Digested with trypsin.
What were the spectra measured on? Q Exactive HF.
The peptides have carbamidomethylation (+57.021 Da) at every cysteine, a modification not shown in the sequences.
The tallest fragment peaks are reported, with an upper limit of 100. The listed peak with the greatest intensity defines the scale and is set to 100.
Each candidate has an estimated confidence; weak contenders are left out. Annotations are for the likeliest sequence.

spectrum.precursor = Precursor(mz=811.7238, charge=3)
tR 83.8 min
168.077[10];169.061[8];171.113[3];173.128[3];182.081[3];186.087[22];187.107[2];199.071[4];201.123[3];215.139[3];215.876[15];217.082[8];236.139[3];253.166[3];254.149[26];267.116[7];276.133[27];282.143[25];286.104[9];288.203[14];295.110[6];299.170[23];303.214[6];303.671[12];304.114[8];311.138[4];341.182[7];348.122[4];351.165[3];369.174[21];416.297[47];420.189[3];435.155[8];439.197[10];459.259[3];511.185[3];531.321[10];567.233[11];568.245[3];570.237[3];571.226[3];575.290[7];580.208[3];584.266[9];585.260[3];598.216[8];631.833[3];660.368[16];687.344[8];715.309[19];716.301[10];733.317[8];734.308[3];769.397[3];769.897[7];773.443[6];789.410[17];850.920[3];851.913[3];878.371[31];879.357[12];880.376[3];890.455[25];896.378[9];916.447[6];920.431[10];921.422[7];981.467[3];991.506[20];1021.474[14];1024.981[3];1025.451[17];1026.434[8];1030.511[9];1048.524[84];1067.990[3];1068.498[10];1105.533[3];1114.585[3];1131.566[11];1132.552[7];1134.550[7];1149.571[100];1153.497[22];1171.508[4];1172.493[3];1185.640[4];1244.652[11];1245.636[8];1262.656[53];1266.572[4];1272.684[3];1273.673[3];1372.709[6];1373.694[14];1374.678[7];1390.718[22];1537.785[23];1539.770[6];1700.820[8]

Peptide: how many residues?
Its length is 21 residues.

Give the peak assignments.
168.08 → b2-H2O
169.06 → b2-NH3
171.11 → int. GI
173.13 → int. IS-CO
186.09 → b2
199.07 → int. SE-H2O
201.12 → int. IS
215.14 → int. LT
217.08 → int. SE
267.12 → int. MY-CO
276.13 → int. FQ
282.14 → b3-NH3
286.10 → int. SSE-H2O
295.11 → int. MY
299.17 → b3
303.21 → y2
304.11 → int. SSE
311.14 → int. YF
348.12 → int. SEM
369.17 → b4-NH3
416.30 → y3
435.16 → int. SSEM
439.20 → int. YFQ
511.19 → int. SEMY
531.32 → y4
570.24 → int. MYFQ
575.29 → y10^2
584.27 → b6-H2O
631.83 → y11^2
660.37 → y5
687.34 → y12-NH3^2
715.31 → b7-H2O
733.32 → b7
769.40 → y13^2
789.41 → y6
850.92 → y14^2
878.37 → b8-H2O
879.36 → b8-NH3
890.46 → y7
896.38 → b8
916.45 → y15^2
991.51 → y8
1030.51 → y9-H2O
1048.52 → y9
1067.99 → y18^2
1131.57 → y10-H2O
1132.55 → y10-NH3
1149.57 → y10
1153.50 → b10-H2O
1171.51 → b10
1244.65 → y11-H2O
1245.64 → y11-NH3
1262.66 → y11
1266.57 → b11-H2O
1372.71 → y12-H2O
1373.69 → y12-NH3
1390.72 → y12
1537.79 → y13

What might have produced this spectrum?
QGISSEMYFQLTGTTEEDLRK
How sure: secure, 99%

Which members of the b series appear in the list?
b2, b3, b7, b8 and b10.